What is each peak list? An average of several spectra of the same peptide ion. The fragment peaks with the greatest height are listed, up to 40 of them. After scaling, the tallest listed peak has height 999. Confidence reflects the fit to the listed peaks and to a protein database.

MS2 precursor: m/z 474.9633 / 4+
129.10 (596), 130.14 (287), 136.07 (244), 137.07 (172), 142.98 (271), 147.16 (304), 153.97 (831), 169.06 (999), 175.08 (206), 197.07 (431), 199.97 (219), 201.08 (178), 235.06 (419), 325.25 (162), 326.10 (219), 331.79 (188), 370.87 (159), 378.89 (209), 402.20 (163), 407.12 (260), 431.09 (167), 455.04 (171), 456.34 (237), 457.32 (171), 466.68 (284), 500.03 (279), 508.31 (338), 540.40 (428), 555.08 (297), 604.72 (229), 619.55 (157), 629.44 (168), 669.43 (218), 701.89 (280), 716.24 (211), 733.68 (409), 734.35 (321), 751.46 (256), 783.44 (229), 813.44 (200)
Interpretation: SM(ox)PVEEEAGRDEEM(ox)KK
Reliability: fairly high, 90%
Mods: oxidation on M2 and oxidation on M14; Elemental formula: C75H125N21O32S2; Calculated monoisotopic mass: 1895.8241 Da; Explained intensity: 28%; Cleavages seen: 7 of 15
Peaks accounted for:
mz,ion
147.16,y(1)
540.40,y(9)++
604.72,y(10)++
669.43,y(11)++
733.68,y(12)++
783.44,y(13)++
555.08,y(14)+++
235.06,b(2)
431.09,b(4)
129.10,y(1)-H2O

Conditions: organism=Zea mays. Peptide fragmentation: HCD. Fragment m/z values are accurate only to about 0.5.